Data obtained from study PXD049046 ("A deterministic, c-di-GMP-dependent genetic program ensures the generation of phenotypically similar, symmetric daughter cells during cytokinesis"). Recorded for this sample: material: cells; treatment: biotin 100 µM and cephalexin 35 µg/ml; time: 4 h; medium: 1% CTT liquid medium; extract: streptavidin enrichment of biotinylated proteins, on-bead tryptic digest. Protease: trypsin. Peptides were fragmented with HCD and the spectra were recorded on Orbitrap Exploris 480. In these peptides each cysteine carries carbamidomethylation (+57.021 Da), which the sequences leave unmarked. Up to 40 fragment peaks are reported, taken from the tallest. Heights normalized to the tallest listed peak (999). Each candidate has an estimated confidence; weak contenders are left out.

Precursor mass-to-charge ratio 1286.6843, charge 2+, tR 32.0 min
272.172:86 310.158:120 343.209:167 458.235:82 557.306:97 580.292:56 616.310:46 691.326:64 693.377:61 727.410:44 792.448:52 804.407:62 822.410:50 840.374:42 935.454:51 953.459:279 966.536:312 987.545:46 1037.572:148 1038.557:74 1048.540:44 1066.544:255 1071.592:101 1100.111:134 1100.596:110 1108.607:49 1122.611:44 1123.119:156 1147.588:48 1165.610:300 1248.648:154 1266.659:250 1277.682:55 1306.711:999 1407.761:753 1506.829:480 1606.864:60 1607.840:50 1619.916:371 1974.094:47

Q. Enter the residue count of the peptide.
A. It has 24 residues.

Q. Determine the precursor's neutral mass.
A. Using (m/z − 1.00728) × 2, the mass is 2571.354 Da.

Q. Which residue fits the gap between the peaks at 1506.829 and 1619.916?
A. Measured gap 113.087 versus residue mass 113.084: a match to leucine or isoleucine (L/I).

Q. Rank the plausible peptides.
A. LMEGPAK(+226.08)LVTPTAAPAAAVVDAPR
Confidence in the match: high, 90%

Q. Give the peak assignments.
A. y14 at 1306.711, y15 at 1407.761, y16 at 1506.829, y17 at 1619.916, y10 at 966.536, b9 at 1165.610, b7 at 953.459, b8 at 1066.544, b10 at 1266.659, y3 at 343.209, b10-H2O at 1248.648, y11 at 1037.572, y21++ at 1100.111, y20++ at 1071.592, y5 at 557.306, y2 at 272.172, y4 at 458.235, int. GPAK(+226.08) at 580.292, prec-H2O++ at 1277.682, b7-H2O at 935.454, y12 at 1108.607, y18 at 1974.094, y18++ at 987.545, y7 at 727.410, b8-H2O at 1048.540

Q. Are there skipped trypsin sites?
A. None were missed.